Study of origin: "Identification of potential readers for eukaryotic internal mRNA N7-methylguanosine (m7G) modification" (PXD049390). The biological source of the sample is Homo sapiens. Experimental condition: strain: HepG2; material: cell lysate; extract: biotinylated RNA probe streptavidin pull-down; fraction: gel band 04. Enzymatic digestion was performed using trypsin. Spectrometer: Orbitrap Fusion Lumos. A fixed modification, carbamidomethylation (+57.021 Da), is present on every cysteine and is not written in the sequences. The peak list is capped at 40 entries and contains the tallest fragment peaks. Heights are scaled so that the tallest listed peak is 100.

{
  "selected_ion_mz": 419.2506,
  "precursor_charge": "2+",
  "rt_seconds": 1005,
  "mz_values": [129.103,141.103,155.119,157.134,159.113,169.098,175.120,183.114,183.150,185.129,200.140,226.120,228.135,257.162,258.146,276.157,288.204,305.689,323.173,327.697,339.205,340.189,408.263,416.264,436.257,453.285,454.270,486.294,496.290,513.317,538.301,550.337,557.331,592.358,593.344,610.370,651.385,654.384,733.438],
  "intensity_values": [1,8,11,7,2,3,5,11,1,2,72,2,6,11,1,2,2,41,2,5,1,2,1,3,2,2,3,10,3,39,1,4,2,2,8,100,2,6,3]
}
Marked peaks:
- 175.120: y1
- 200.140: a2
- 226.120: int. PQ
- 228.135: b2
- 257.162: y4 2+
- 288.204: y2
- 305.689: y5 2+
- 323.173: int. PPQ
- 339.205: int. PQL
- 416.264: y3
- 436.257: int. IPPQ
- 496.290: y4-NH3
- 513.317: y4
- 593.344: y5-NH3
- 610.370: y5
Peptide call: NIPPQLR
Confidence: confident
Alternatives: -
Modifications: none
Theoretical neutral mass: 836.4868 Da
Precursor error: -0.2 ppm
Matched intensity: 76%
Bonds covered: 5 of 6
Species: Homo sapiens
Order not fixed by the main ion series: N1-I2